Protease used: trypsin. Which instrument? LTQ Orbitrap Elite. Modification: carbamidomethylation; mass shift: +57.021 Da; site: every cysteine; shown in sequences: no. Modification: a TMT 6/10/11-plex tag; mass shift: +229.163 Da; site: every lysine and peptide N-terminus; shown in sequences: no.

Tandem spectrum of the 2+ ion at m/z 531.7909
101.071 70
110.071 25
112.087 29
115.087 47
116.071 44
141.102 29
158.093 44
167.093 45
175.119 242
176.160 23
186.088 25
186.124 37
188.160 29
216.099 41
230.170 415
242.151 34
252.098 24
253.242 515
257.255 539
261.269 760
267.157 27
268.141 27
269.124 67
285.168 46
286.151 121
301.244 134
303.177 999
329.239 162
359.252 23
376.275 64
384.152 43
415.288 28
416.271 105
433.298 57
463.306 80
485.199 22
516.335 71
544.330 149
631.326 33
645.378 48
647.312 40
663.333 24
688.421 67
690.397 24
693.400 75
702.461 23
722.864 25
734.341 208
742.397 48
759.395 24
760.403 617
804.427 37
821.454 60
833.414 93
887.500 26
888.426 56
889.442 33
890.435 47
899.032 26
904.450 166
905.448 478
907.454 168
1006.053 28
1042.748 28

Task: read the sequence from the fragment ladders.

The precursor at m/z 531.7909, charge 2+, has a neutral mass of 1061.567 Da.

y ions in order from the C-terminus, measured from water plus a proton (19.018):
y1 175.119: +156.101 = R
y2 303.177: +128.058 = Q
y ion 647.312: +344.135 = an unread stretch
y ion 734.341: +87.029 = S
The last y ion falls 328.23 short of MH+, which corresponds to V with the terminal +229.16

b-ion series, N-terminus onward, starting at 1.007 (a proton):
b1 329.239: +328.232 = V with the terminal +229.16
b2 416.271: +87.032 = S
b3 544.330: +128.059 = Q
b4 645.378: +101.048 = T
b5 760.403: +115.025 = D
Beyond the last b ion, up to the whole peptide (MH+, less water): 284.16 = tentatively Q + R, order unknown

The peptide VSQTDQR is the match, with a theoretical mass of 1061.567 Da.

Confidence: 99%
Peak annotations: 101.071: immonium Q, 112.087: immonium R-NH3, 158.093: y1-NH3, 175.119: y1, 230.170: tag ion, 285.168: y2-H2O, 286.151: y2-NH3, 301.244: a1, 303.177: y2, 329.239: b1, 416.271: b2, 516.335: a3, 544.330: b3, 645.378: b4, 647.312: y5, 734.341: y6, 742.397: b5-H2O, 760.403: b5